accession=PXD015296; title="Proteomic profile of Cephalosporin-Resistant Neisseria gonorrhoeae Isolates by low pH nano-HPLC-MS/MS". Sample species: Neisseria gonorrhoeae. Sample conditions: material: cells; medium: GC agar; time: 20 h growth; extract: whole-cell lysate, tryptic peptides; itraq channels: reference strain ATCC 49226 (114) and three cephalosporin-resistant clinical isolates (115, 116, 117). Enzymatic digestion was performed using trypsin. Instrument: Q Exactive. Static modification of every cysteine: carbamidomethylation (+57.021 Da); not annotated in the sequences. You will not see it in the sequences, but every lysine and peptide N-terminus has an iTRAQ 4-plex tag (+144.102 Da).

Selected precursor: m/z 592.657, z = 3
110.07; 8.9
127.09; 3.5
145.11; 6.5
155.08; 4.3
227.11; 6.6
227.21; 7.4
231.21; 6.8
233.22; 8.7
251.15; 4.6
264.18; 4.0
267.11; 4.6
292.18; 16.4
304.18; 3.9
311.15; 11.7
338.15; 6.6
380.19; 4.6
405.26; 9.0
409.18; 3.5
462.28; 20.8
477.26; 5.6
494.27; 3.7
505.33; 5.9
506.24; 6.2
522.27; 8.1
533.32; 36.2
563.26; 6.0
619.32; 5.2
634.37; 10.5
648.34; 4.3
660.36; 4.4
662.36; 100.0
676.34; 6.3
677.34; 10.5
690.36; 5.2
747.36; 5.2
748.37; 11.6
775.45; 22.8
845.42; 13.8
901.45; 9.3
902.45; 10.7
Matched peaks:
227.11,y2 +AH
477.26,y4 +HL
677.34,y6 +AE
748.37,y7 +A
845.42,y8 +P
902.45,y9 +G
292.18,b1 +F
405.26,b2 +I
462.28,b3 +G
533.32,b4 +A
662.36,b5 +E
775.45,b6 +I
264.18,a1
505.33,a4
634.37,a5
127.09,GP-CO internal
155.08,GP internal
251.15,HL internal
267.11,EH internal
338.15,AEH internal
380.19,EHL internal
409.18,AAEH internal
506.24,PAAEH internal
619.32,PAAEHL internal
110.07,imm. H
145.11,intact tag
Best hit: FIGAEIVGPAAEHLAH
ID confidence: firm
Other possibilities: n/a
Modified residues: only the fixed ones
Calculated mass: 1774.9488 Da
Share of listed intensity explained: 79%
Bonds covered: 12 of 15
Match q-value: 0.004
Precursor neutral mass: 1774.949 Da
Cleavage: one end was not made by the enzyme
Order taken from the database: A11-E12, H13-L14, A15-H16